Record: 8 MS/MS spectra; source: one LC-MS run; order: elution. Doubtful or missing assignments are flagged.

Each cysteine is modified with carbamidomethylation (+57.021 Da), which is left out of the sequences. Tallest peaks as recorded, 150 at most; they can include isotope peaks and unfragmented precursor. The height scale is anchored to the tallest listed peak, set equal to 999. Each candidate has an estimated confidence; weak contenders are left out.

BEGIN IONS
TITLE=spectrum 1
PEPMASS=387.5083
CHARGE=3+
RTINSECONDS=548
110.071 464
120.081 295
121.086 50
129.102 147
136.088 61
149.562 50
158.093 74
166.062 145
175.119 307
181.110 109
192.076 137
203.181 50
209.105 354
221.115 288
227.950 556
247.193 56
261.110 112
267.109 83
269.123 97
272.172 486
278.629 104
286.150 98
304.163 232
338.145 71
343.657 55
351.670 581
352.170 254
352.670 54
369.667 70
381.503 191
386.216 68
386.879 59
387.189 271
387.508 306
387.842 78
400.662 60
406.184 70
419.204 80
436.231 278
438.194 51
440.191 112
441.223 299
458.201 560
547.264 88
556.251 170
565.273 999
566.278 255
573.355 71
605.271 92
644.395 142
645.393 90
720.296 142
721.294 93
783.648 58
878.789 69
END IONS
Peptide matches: {"ERGDFN[Deamidated]HER": "firm, 99%"}
Bond coverage: 6 of 8 | Neutral mass: 1159.503 Da
Peak identities: 110.071 = Imm-H | 120.081 = Imm-F | 121.086 = Imm-F iso1 | 158.093 = y(1)-NH3 | 175.119 = y(1) | 221.115 = y(3)(2+) | 267.109 = HE internal | 269.123 = b(2)-NH3 | 278.629 = y(4)(2+) | 286.150 = b(2) | 304.163 = y(2) | 381.503 = parent-H2O(3+) | 387.508 = parent(3+) | 387.842 = parent(3+) iso1 | 440.191 = b(4)-H2O | 441.223 = y(3) | 458.201 = b(4) | 556.251 = y(4) | 605.271 = b(5) | 720.296 = b(6) | 721.294 = b(6) iso1

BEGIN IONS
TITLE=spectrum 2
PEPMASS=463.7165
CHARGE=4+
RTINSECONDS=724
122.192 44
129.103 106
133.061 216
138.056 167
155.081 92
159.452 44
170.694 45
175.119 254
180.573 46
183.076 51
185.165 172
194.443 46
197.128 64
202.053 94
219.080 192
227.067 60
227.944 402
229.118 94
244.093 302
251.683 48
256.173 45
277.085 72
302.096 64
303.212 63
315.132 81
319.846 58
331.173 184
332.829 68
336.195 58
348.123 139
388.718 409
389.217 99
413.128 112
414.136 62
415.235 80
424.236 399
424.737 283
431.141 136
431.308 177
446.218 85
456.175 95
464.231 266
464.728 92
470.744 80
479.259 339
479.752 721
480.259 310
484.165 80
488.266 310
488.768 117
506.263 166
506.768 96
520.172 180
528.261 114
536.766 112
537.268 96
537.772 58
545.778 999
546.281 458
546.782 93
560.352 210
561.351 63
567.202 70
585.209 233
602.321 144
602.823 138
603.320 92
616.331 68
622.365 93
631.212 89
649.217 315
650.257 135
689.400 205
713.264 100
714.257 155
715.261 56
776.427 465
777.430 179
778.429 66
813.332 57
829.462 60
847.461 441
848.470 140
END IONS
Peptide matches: {"AM[Oxidation]EN[Deamidated]GEIDQASEEKKR": "good, 90%"}
Bond coverage: 13 of 15 | Neutral mass: 1850.837 Da
Peak identities: 155.081 = b(2)-CH4SO | 175.119 = y(1) | 219.080 = b(2) | 229.118 = ID internal | 244.093 = DQ internal | 277.085 = M[Oxidation]E internal | 302.096 = EN[Deamidated]G internal | 303.212 = y(2) | 315.132 = DQA internal | 336.195 = y(5)-H2O(2+) | 348.123 = b(3) | 388.718 = y(6)(2+) | 389.217 = y(6)(2+) iso1 | 415.235 = y(7)-H2O(2+) | 424.236 = y(7)(2+) | 424.737 = y(7)(2+) iso1 | 431.141 = EN[Deamidated]GE internal | 431.308 = y(3) | 456.175 = b(5)-CH4SO | 479.259 = y(8)-H2O(2+) | 479.752 = y(8)-NH3(2+) | 488.266 = y(8)(2+) | 488.768 = y(8)(2+) iso1 | 520.172 = b(5) | 545.778 = y(9)(2+) | 546.281 = y(9)(2+) iso1 | 546.782 = y(9)(2+) iso2 | 560.352 = y(4) | 561.351 = y(4) iso1 | 602.321 = y(10)(2+) | 602.823 = y(10)(2+) iso1 | 603.320 = y(10)(2+) iso2 | 649.217 = b(6) | 689.400 = y(5) | 776.427 = y(6) | 777.430 = y(6) iso1 | 778.429 = y(6) iso2 | 813.332 = b(8)-CH4SO | 829.462 = y(7)-H2O | 847.461 = y(7) | 848.470 = y(7) iso1

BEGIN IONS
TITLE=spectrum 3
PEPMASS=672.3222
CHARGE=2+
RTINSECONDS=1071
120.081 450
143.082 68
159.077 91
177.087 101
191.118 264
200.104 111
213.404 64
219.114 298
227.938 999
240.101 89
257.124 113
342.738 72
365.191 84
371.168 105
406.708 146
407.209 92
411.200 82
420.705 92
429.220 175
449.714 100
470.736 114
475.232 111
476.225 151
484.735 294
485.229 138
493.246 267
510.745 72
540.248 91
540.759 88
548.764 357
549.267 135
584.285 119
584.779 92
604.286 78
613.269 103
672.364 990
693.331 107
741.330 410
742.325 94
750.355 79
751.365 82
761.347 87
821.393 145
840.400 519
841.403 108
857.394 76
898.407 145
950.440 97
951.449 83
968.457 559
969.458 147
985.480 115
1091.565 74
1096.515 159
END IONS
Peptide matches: {"FAQQ[Deamidated]HQVQQAAS": "tentative, 45%", "FAQ[Deamidated]QHQVQQAAS": "speculative, 35%", "FAQQHQ[Deamidated]VQQAAS": "speculative, 20%"}
Neutral mass: 1342.630 Da
Peak identities (top candidate): 120.081 = Imm-F | 143.082 = AA internal | 159.077 = y(2)-H2O | 177.087 = y(2) | 191.118 = a(2) | 200.104 = AQ internal | 219.114 = b(2) | 257.124 = QQ internal | 365.191 = HQV internal | 371.168 = b(6)(2+) | 420.705 = b(7)(2+) | 476.225 = b(8)-NH3(2+) | 484.735 = b(8)(2+) | 540.248 = b(9)-NH3(2+) | 548.764 = b(9)(2+) | 549.267 = b(9)(2+) iso1 | 584.285 = b(10)(2+) | 613.269 = b(5) | 741.330 = b(6) | 840.400 = b(7) | 841.403 = b(7) iso1 | 950.440 = b(8)-H2O | 951.449 = b(8)-H2O iso1 | 968.457 = b(8) | 969.458 = b(8) iso1 | 1096.515 = b(9)

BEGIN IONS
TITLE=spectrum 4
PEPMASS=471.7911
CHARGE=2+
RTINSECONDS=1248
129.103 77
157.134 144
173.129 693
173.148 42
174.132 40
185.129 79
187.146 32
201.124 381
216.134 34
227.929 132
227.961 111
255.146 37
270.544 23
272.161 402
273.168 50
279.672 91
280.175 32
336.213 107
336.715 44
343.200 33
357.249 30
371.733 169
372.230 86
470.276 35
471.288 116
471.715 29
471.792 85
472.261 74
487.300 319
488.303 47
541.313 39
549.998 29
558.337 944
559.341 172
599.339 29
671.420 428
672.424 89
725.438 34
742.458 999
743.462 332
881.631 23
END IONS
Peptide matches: {"SIAIASKPR": "firm, 99%"}
Bond coverage: 4 of 8 | Neutral mass: 941.568 Da
Peak identities: 157.134 = IA-CO internal | 173.129 = a(2) | 174.132 = a(2) iso1 | 185.129 = IA internal | 201.124 = b(2) | 216.134 = SK internal | 255.146 = y(2)-NH3 | 272.161 = b(3) | 273.168 = b(3) iso1 | 279.672 = y(5)(2+) | 280.175 = y(5)(2+) iso1 | 343.200 = AIAS internal | 371.733 = y(7)(2+) | 372.230 = y(7)(2+) iso1 | 471.792 = parent(2+) | 487.300 = y(4) | 488.303 = y(4) iso1 | 541.313 = y(5)-NH3 | 558.337 = y(5) | 559.341 = y(5) iso1 | 725.438 = y(7)-NH3 | 742.458 = y(7) | 743.462 = y(7) iso1

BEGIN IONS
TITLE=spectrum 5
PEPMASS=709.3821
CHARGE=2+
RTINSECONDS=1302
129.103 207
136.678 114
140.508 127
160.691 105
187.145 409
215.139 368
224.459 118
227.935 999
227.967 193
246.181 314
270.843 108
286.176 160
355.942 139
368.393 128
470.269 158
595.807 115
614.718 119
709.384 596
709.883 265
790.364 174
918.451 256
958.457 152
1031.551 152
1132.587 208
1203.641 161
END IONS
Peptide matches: {"TLATIKEQN[Deamidated]GDVK": "fair, 80%", "TLATIKEQ[Deamidated]NGDVK": "speculative, 15%"}
Neutral mass: 1416.750 Da
Peak identities (top candidate): 129.103 = y(1)-H2O | 187.145 = a(2) | 215.139 = b(2) | 246.181 = y(2) | 286.176 = b(3) | 709.384 = parent(2+) | 709.883 = parent(2+) iso1 | 790.364 = y(7) | 918.451 = y(8) | 1031.551 = y(9) | 1132.587 = y(10) | 1203.641 = y(11)

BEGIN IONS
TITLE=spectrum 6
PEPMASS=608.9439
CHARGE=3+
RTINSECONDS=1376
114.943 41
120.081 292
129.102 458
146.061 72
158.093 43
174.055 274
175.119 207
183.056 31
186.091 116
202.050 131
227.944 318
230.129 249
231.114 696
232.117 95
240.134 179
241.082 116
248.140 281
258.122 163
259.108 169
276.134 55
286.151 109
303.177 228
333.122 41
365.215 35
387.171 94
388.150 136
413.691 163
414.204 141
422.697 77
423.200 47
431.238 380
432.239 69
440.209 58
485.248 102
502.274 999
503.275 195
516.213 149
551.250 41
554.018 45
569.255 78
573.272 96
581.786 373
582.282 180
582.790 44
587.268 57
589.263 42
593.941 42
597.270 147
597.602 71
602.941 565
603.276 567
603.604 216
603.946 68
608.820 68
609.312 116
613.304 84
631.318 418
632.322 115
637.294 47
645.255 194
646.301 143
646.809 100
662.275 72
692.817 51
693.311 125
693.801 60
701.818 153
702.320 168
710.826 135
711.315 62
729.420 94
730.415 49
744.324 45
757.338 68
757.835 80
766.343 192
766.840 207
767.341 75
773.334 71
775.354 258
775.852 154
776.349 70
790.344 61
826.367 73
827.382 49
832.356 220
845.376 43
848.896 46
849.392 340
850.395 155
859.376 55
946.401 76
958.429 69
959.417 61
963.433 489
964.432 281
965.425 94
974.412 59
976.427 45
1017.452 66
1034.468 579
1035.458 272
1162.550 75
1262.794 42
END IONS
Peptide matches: {"QFEEEKANW[Dioxidation]EAQQR": "good, 90%"}
Bond coverage: 13 of 13 | Neutral mass: 1823.810 Da
Peak identities: 120.081 = Imm-F | 158.093 = y(1)-NH3 | 175.119 = y(1) | 248.140 = a(2) | 258.122 = b(2)-H2O | 259.108 = b(2)-NH3 | 276.134 = b(2) | 286.151 = y(2)-NH3 | 303.177 = y(2) | 333.122 = NW[Dioxidation] internal | 387.171 = b(3)-H2O | 388.150 = b(3)-NH3 | 414.204 = y(3)-NH3 | 422.697 = b(7)-H2O(2+) | 423.200 = b(7)-H2O(2+) iso1 | 431.238 = y(3) | 432.239 = y(3) iso1 | 485.248 = y(4)-NH3 | 502.274 = y(4) | 503.275 = y(4) iso1 | 516.213 = b(4)-H2O | 573.272 = y(9)-NH3(2+) | 581.786 = y(9)(2+) | 602.941 = parent-H2O(3+) | 603.276 = parent-H2O(3+) iso1 | 613.304 = y(5)-H2O | 631.318 = y(5) | 632.322 = y(5) iso1 | 637.294 = y(10)-H2O(2+) | 645.255 = b(5)-H2O | 646.301 = y(10)(2+) | 662.275 = b(10)(2+) | 701.818 = y(11)-H2O(2+) | 702.320 = y(11)-NH3(2+) | 710.826 = y(11)(2+) | 766.343 = y(12)-H2O(2+) | 766.840 = y(12)-NH3(2+) | 767.341 = y(12)-NH3(2+) iso1 | 773.334 = b(6)-H2O | 775.354 = y(12)(2+) | 775.852 = y(12)(2+) iso1 | 776.349 = y(12)(2+) iso2 | 832.356 = y(6)-NH3 | 845.376 = b(7)-NH3 | 848.896 = y(13)(2+) | 849.392 = y(6) | 850.395 = y(6) iso1 | 946.401 = y(7)-NH3 | 958.429 = b(8)-H2O | 959.417 = b(8)-NH3 | 963.433 = y(7) | 964.432 = y(7) iso1 | 976.427 = b(8) | 1017.452 = y(8)-NH3 | 1034.468 = y(8) | 1162.550 = y(9)

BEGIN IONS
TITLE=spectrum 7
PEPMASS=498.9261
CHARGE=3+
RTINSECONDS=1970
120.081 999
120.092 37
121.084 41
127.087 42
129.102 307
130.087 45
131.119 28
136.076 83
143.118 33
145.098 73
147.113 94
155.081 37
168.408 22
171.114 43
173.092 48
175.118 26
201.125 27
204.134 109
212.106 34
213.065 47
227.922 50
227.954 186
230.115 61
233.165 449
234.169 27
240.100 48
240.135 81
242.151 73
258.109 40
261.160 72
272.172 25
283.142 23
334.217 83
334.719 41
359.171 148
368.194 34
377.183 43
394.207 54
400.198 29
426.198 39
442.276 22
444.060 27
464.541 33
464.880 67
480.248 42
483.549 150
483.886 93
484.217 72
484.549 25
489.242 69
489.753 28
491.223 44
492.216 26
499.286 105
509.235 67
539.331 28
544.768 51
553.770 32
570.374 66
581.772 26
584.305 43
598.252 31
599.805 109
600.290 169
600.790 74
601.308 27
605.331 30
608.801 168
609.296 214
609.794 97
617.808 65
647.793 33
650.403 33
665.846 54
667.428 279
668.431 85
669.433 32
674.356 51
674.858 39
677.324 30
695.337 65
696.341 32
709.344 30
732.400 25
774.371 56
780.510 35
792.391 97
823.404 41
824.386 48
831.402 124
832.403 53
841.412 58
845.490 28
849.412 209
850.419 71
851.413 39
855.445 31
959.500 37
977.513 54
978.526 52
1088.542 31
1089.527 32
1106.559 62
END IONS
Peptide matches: {"FLQEKGPSVDW[Trp->Kynurenin]GK": "good, 90%"}
Bond coverage: 11 of 12 | Neutral mass: 1493.756 Da
Peak identities: 120.081 = Imm-F | 121.084 = Imm-F iso1 | 127.087 = GP-CO internal | 129.102 = y(1)-H2O | 130.087 = y(1)-NH3 | 147.113 = y(1) | 155.081 = GP internal | 204.134 = y(2) | 230.115 = QE-CO internal | 233.165 = a(2) | 234.169 = a(2) iso1 | 240.100 = QE-H2O internal | 242.151 = LQ internal | 258.109 = QE internal | 261.160 = b(2) | 377.183 = y(3)-NH3 | 394.207 = y(3) | 480.248 = y(9)-H2O(2+) | 491.223 = y(4)-H2O | 499.286 = LQEK internal | 509.235 = y(4) | 544.768 = y(10)-H2O(2+) | 608.801 = y(11)-H2O(2+) | 609.296 = y(11)-NH3(2+) | 609.794 = y(11)-NH3(2+) iso1 | 617.808 = y(11)(2+) | 674.356 = y(12)(2+) | 674.858 = y(12)(2+) iso1 | 677.324 = y(6)-H2O | 695.337 = y(6) | 696.341 = y(6) iso1 | 792.391 = y(7) | 831.402 = y(8)-H2O | 832.403 = y(8)-H2O iso1 | 849.412 = y(8) | 850.419 = y(8) iso1 | 959.500 = y(9)-H2O | 977.513 = y(9) | 1088.542 = y(10)-H2O | 1089.527 = y(10)-NH3 | 1106.559 = y(10)

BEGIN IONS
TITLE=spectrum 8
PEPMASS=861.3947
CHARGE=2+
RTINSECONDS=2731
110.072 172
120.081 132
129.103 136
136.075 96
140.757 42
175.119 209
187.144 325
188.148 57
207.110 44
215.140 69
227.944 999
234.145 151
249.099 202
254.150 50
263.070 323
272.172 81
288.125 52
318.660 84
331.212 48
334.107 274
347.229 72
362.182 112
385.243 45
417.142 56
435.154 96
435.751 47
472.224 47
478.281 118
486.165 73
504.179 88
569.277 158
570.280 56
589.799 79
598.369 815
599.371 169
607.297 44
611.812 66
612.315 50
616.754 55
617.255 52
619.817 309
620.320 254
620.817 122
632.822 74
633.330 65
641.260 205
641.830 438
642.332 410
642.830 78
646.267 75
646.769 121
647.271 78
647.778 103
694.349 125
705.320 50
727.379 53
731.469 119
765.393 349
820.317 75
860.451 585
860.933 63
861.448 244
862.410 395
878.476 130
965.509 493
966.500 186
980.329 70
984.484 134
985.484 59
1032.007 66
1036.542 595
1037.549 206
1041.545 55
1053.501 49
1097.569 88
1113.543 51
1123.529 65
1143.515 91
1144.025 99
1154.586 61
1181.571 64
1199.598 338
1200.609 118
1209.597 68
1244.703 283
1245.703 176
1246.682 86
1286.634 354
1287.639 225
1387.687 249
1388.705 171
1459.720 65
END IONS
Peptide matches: {"M[Oxidation]DATSYASIASEFGVR at M+1": "good, 90%"}
Bond coverage: 12 of 15 | Neutral mass: 1720.775 Da (M+1 peak)
Peak identities: 120.081 = Imm-F | 136.075 = Imm-Y | 175.119 = y(1) | 263.070 = b(2) | 331.212 = y(3) | 334.107 = b(3) | 417.142 = b(4)-H2O | 435.154 = b(4) | 478.281 = y(4) | 504.179 = b(5)-H2O | 694.349 = y(6) | 765.393 = y(7) | 878.476 = y(8) | 965.509 = y(9) | 1036.542 = y(10) | 1037.549 = y(10) iso1 | 1199.598 = y(11) | 1200.609 = y(11) iso1 | 1286.634 = y(12) | 1287.639 = y(12) iso1 | 1387.687 = y(13)

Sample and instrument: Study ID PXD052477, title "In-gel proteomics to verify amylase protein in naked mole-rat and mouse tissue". The study's record names Mus musculus and Heterocephalus glaber. Sample conditions: extract: in-gel tryptic digest. Proteolysis was carried out with trypsin. The spectra come from Orbitrap Exploris 480, and fragmentation was by HCD.